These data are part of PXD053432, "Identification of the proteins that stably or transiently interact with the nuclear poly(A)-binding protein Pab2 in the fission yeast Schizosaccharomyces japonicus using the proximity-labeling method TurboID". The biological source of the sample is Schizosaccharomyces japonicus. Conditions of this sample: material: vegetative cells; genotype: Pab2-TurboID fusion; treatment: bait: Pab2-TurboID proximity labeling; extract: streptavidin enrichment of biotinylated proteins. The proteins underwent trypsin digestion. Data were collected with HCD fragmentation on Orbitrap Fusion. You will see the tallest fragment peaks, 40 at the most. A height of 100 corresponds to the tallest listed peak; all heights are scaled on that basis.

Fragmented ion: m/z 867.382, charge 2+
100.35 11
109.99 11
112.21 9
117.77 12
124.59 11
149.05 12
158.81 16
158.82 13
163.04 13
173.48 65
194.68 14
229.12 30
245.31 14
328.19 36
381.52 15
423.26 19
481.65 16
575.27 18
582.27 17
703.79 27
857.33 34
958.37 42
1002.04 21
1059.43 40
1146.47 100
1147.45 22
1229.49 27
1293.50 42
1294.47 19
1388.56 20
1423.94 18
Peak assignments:
582.27 y5
857.33 y7
958.37 y8
1059.43 y9
1146.47 y10
1293.50 y11
703.79 y12^2+
229.12 b2
328.19 b3
1229.49 y11-CH4SO
1388.56 y12-H2O
423.26 b4-H2O
Suggested sequence: EVVIM(+15.99)STTC(+57.02)DAC(+57.02)GFK
Reliability: firm, 99%
Chemical formula: C71H116N18O26S3; Explained intensity: 57%; Cleavages seen: 8 of 14; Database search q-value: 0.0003; From protein: EF-1 alpha binding zinc finger protein Zpr1 (zpr1, B6K2J0); Location: 273-287; Observed mass: 1732.749 Da; Order not shown by the fragments: E1-V2, C9-D10, A11-K15